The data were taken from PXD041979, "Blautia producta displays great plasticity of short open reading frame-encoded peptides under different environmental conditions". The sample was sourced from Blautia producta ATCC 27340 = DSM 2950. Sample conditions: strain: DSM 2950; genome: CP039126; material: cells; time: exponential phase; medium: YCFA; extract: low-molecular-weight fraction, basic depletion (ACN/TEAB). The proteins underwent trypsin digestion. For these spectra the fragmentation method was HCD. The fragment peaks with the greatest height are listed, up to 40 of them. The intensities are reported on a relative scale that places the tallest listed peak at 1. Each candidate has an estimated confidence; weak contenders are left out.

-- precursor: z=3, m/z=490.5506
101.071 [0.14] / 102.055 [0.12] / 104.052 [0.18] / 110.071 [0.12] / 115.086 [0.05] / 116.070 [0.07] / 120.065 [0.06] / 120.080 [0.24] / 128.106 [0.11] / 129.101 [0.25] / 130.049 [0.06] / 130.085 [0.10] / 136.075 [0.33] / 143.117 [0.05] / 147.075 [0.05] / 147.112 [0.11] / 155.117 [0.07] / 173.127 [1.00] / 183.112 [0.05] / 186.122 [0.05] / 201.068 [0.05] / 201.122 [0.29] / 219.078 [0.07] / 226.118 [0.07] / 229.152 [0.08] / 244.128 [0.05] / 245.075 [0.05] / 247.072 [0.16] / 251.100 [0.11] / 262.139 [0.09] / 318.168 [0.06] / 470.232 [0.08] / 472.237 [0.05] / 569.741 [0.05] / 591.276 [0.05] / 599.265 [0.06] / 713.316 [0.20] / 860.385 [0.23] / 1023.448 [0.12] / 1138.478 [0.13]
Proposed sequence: TVMDYFNEHADK
Estimated probability: 99%
Elemental formula: C64H92N16O22S
Calculated monoisotopic mass: 1468.6293 Da
Bond coverage: 8 of 11
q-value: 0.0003
Protein match: Uncharacterized protein (GXM18_07885, A0ABX6J5S1)
Location: 13-24
Taxon: Blautia producta
Measured neutral mass: 1468.630 Da
Residues whose order the peaks leave open: T1-V2, N7-E8, H9-A10
Peak assignments:
y1 147.112
y2 262.139
y4 470.232
y6 713.316
y7 860.385
y8 1023.448
y9 1138.478
y9++ 569.741
b2 201.122
y1-H2O 129.101
y1-NH3 130.085
y2-H2O 244.128
b2-H2O 183.112
a2 173.127
int. MD-CO 219.078
int. MD 247.072
immonium E 102.055
immonium M 104.052
immonium H 110.071
immonium F 120.080
immonium Y 136.075